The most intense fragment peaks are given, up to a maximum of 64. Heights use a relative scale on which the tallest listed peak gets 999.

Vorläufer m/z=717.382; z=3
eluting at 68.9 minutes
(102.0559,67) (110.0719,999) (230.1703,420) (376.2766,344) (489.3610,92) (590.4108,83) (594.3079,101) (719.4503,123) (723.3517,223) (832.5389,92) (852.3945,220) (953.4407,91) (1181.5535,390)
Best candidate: [TMT6plex]-NSYEETLDHLETLK[TMT6plex]
Estimated probability: 0.50
Other possibilities: [TMT6plex]-NSYEETLDHLETIK[TMT6plex] (0.50)
These differ only by I and L, which have the same mass.
Observed mass: 2149.124 Da
Peak identities under the best match:
102.06 imm E
110.07 imm H
230.17 cleaved tag
376.28 y1
489.36 y2
590.41 y3
594.31 b3
719.45 y4
723.35 b4
832.54 y5
852.39 b5
953.44 b6
1181.55 b8

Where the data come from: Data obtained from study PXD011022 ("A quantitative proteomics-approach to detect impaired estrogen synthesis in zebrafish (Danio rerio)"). The sample is from Danio rerio. Recorded for this sample: material: liver; time: 21 days exposure. enzyme=trypsin. These spectra were measured on Q Exactive.